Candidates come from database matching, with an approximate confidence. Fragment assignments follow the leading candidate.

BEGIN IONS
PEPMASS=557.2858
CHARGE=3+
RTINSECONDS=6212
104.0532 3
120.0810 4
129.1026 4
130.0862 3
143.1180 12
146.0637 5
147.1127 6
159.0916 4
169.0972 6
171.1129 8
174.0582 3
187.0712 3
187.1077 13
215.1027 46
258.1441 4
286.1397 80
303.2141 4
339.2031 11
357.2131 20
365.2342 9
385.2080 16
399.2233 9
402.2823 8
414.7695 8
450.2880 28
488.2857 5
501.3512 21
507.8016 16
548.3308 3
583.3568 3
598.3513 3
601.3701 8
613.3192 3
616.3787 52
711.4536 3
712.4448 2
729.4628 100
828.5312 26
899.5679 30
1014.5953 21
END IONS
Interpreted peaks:
ion	m/z
y1	147.1127
y12 2+	598.3513
b1	174.0582
y1-H2O	129.1026
y1-NH3	130.0862
a1	146.0637
imm. M	104.0532
imm. W	159.0916
Candidates:
* [+42.0106]-MDWGTLHTVIGGVNK, probability 60%
* none of these, probability 40%

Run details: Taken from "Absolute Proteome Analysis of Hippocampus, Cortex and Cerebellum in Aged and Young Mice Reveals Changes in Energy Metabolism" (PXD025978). Origin (species): Mus musculus. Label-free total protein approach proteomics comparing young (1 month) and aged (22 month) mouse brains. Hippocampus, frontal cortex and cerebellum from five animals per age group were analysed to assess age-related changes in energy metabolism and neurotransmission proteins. Proteins were subjected to digestion with trypsin. Instrument: Q Exactive HF, HCD.